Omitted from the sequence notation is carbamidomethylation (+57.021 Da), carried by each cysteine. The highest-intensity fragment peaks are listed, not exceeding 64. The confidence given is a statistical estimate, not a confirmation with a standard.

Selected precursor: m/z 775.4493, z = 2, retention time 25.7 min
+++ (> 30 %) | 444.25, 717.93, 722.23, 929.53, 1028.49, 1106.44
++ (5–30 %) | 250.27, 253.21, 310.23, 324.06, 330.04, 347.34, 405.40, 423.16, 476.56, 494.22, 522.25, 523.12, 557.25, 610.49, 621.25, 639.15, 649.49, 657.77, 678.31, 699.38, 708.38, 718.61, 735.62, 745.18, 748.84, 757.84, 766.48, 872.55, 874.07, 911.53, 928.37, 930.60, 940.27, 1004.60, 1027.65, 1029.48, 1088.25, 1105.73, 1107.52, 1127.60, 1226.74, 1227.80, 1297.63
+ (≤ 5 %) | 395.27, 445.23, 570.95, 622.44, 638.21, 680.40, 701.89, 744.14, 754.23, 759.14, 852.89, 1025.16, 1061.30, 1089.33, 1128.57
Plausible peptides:
1. DHAVVVGVYRPLPK - firm, 99%
Mods: none
Share of listed intensity explained: 45%
Backbone bonds with an ion: 8 of 13
Protein match: RNA 2'-O-methyltransferase FBLL1 (FBLL1, A6NHQ2)
Position in protein: 317-330
Taxon: Homo sapiens
Order not fixed by the main ion series: V8-Y9, R10-K14
Labelled peaks:
y5+	610.49
y7+	872.55
y8+	929.53
y9+	1028.49
y10+	1127.60
y11+	1226.74
y12+	1297.63
y12++	649.49
y13++	717.93
b3+	324.06
b4+	423.16
b5+	522.25
b6+	621.25
b7+	678.31
y8-H2O+	911.53
a4+	395.27
a5+	494.22
parent-H2O++	766.48
b5+ isotope	523.12
b6+ isotope	622.44
y8+ isotope	930.60
y9+ isotope	1029.48
y10+ isotope	1128.57
y11+ isotope	1227.80

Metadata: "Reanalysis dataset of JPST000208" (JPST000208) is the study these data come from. Taxonomy: Homo sapiens. Conditions of this sample: material: cultured cells; health: colorectal cancer; mixed cell lines: SW480 (non-metastatic) and SW620 (metastatic). The peptides come from proteins digested with trypsin. Measured on LTQ Orbitrap Velos. MS2 resolution: low (0.5 m/z tolerance).